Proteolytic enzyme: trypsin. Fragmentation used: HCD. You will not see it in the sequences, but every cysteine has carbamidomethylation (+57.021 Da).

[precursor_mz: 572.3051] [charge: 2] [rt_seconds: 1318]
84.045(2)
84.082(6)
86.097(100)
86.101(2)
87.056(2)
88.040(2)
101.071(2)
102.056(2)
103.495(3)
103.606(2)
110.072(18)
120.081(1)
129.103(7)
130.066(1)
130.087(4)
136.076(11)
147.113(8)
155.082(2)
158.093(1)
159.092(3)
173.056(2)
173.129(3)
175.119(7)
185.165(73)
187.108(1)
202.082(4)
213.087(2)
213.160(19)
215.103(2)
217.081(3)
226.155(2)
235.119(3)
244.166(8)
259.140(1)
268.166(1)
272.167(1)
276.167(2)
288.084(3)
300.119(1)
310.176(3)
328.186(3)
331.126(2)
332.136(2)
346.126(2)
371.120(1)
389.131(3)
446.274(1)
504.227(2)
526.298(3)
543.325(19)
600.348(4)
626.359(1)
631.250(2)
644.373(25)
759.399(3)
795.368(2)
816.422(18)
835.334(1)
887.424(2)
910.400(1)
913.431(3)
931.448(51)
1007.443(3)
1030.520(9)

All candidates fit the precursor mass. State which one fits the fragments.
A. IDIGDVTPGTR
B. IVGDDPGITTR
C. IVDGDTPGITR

C. b and y ion matches: 3 for A, 7 for B and 12 for C.

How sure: 0.99
Assigned peaks: 86.097 (imm L/I) | 88.040 (imm D) | 155.082 (PG internal) | 158.093 (y1-17) | 173.056 (DG internal) | 175.119 (y1) | 185.165 (a2) | 187.108 (VD-28 internal) | 213.160 (b2) | 215.103 (VD internal) | 217.081 (DT internal) | 259.140 (y2-17) | 268.166 (PGI internal) | 272.167 (y5^2) | 276.167 (y2) | 288.084 (DGD internal) | 310.176 (b3-18) | 328.186 (b3) | 389.131 (DGDT internal) | 446.274 (y4) | 526.298 (y5-17) | 543.325 (y5) | 626.359 (y6-18) | 644.373 (y6) | 759.399 (y7) | 816.422 (y8) | 913.431 (y9-18) | 931.448 (y9) | 1030.520 (y10)